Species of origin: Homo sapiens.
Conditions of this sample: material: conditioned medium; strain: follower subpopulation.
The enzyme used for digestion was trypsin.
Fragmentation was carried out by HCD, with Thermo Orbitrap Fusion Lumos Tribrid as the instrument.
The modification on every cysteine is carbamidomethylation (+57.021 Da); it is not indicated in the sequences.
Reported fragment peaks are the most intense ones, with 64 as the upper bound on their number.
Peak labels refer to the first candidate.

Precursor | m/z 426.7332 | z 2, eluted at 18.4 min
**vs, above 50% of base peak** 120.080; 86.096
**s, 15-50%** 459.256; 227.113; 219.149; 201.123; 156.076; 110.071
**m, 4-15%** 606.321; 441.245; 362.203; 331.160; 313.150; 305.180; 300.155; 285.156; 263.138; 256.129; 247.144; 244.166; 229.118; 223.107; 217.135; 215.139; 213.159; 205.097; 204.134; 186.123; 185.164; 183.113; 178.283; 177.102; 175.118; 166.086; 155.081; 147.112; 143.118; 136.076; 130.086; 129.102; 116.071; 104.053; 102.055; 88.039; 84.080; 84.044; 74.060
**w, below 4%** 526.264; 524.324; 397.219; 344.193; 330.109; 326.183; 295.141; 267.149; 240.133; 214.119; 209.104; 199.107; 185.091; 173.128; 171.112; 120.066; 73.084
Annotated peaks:
74.06  immonium T
84.08  immonium K-NH3
120.08  immonium F
129.10  y(1)-H2O
130.09  y(1)-NH3
147.11  y(1)
186.12  y(2)-H2O
204.13  y(2)
219.15  a(2)
247.14  b(2)
256.13  internal PGT
305.18  y(3)
313.15  internal PGTG
344.19  y(4)-H2O
362.20  y(4)
441.25  y(5)-H2O
459.26  y(5)
606.32  y(6)
Likeliest peptide: VFFPGTGK (prob. 0.99)
Mods: none
Chemical formula: C42H61N9O10
Theoretical neutral mass: 851.4541 Da
Mass error: -2.7 ppm
From protein: Heat shock 70 kDa protein 13 (HSPA13, P48723)
Precursor neutral mass: 851.452 Da
Termini: one end was not made by the enzyme
Order not fixed by the main ion series: V1-F2